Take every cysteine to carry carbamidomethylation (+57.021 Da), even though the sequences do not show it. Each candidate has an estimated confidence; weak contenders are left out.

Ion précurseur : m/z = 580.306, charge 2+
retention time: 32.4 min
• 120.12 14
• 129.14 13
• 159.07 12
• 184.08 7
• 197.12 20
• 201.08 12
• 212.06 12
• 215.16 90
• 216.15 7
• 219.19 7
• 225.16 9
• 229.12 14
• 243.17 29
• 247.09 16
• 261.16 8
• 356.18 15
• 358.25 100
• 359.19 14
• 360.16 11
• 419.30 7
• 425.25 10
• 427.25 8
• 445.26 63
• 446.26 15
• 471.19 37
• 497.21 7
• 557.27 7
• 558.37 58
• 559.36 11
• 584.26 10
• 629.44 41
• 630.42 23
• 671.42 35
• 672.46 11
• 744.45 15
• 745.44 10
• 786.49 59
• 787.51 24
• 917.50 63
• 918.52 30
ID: EIMDLLSPGGK, almost certain, 99%
Modifications: none
Chemical formula: C50H86N12O17S
Monoisotopic mass: 1158.5955 Da
Share of listed intensity explained: 74%
Measured neutral mass: 1158.597 Da
Residues whose order the peaks leave open: E1-I2, G9-K11
Matched peaks: 129.14 -> y1-18, 215.16 -> a2, 225.16 -> b2-18, 243.17 -> b2, 261.16 -> y3, 356.18 -> b3-18, 358.25 -> y4, 359.19 -> y4 isotope, 427.25 -> y5-18, 445.26 -> y5, 446.26 -> y5 isotope, 471.19 -> b4-18, 558.37 -> y6, 559.36 -> y6 isotope, 584.26 -> b5-18, 671.42 -> y7, 672.46 -> y7 isotope, 786.49 -> y8, 787.51 -> y8 isotope, 917.50 -> y9, 918.52 -> y9 isotope

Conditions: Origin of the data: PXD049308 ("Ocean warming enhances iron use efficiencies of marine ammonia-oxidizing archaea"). The sample under study is from Nitrosopumilus maritimus SCM1. Conditions of this sample: strain: SCM1; material: whole cells; medium: trace metal clean medium with 1 mM ammonia. The digestion used trypsin. Acquisition was done on Orbitrap Fusion. Fragment masses are of low resolution, good to about 0.5 m/z.